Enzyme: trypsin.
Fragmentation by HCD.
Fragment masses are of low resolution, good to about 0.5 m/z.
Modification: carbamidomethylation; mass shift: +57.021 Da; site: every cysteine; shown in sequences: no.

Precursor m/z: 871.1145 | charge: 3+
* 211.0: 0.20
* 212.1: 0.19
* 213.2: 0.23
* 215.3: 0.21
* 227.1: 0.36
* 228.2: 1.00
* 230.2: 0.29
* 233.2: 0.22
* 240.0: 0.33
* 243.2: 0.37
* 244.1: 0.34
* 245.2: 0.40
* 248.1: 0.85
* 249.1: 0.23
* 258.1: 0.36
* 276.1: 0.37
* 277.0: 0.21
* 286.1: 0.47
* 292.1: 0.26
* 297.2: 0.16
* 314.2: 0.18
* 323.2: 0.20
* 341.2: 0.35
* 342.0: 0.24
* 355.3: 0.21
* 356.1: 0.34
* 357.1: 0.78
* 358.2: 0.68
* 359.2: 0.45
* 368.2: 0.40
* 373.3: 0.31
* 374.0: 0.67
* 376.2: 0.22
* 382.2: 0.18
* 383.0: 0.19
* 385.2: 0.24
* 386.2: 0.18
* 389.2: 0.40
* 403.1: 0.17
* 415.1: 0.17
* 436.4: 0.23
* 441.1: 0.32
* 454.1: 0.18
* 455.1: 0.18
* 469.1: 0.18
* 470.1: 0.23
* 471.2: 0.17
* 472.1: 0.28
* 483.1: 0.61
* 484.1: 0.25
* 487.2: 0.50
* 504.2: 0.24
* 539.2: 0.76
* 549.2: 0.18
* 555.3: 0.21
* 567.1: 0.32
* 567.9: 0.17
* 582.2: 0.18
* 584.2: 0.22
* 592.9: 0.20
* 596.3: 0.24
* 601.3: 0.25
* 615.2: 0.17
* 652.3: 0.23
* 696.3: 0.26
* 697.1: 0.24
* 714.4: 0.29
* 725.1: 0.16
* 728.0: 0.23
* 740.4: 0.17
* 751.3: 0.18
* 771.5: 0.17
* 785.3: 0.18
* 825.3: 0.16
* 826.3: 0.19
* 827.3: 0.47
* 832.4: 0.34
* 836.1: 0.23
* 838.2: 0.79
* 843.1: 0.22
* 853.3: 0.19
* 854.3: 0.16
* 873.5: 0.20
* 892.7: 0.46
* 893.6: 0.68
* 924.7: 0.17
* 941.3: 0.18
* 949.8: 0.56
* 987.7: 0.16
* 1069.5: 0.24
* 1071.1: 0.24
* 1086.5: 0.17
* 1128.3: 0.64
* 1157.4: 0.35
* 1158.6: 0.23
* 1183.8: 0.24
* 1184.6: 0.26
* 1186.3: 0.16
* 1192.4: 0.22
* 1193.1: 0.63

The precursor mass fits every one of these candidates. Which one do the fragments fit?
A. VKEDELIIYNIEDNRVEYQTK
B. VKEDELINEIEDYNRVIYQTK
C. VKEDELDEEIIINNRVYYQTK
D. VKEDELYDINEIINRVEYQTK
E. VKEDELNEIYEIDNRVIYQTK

Best fit: B
Match counts for b and y ions: 16 for A, 25 for B, 16 for C, 13 for D and 19 for E.

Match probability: 0.99
Fragment annotation: 228.2 b2, 248.1 y2, 838.2 y20+++, 357.1 b3, 539.2 y4, 1128.3 y18++, 949.8 y15++, 827.3 b7, 892.7 y14++, 714.4 b12++ or b6, 472.1 b4, 1184.6 y9, 696.3 b6-H2O, 601.3 b5, 836.1 y13++, 652.3 y5, 376.2 y3, 584.2 b5-NH3, 1192.4 y19++, 211.0 b2-NH3, 853.3 b14++, 455.1 b4-NH3, 454.1 b4-H2O or y7++, 751.3 y6, 771.5 y12++